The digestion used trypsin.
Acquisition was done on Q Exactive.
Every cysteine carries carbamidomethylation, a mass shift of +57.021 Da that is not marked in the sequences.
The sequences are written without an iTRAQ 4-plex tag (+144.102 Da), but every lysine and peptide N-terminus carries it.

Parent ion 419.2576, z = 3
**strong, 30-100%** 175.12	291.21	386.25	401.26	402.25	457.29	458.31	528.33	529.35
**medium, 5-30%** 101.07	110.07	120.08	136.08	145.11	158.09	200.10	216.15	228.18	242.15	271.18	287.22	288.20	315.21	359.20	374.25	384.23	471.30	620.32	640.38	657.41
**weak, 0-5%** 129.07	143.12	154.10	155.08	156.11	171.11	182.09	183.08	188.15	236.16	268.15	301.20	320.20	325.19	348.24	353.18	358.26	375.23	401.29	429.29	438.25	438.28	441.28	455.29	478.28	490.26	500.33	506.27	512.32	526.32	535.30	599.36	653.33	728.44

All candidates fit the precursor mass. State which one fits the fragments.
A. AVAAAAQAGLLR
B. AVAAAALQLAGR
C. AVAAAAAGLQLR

Choose A, AVAAAAQAGLLR. Count of matched b and y ions: 13 for A, 9 for B and 11 for C.

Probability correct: 99%
Fragment assignments: [(101.07, "imm Q"), (129.07, "int(AG)"), (143.12, "int(VA-CO)"), (145.11, "intact tag"), (158.09, "y1-NH3"), (171.11, "int(VA)"), (175.12, "y1"), (188.15, "a1"), (200.10, "int(AQ)"), (216.15, "b1"), (242.15, "int(VAA)"), (271.18, "y2-NH3"), (287.22, "a2"), (288.20, "y2"), (315.21, "b2"), (358.26, "a3"), (386.25, "b3"), (401.29, "y3"), (429.29, "a4"), (441.28, "y4-NH3"), (457.29, "b4"), (458.31, "y4"), (500.33, "a5"), (512.32, "y5-NH3"), (528.33, "b5"), (529.35, "y5"), (599.36, "b6"), (640.38, "y6-NH3"), (657.41, "y6"), (728.44, "y7")]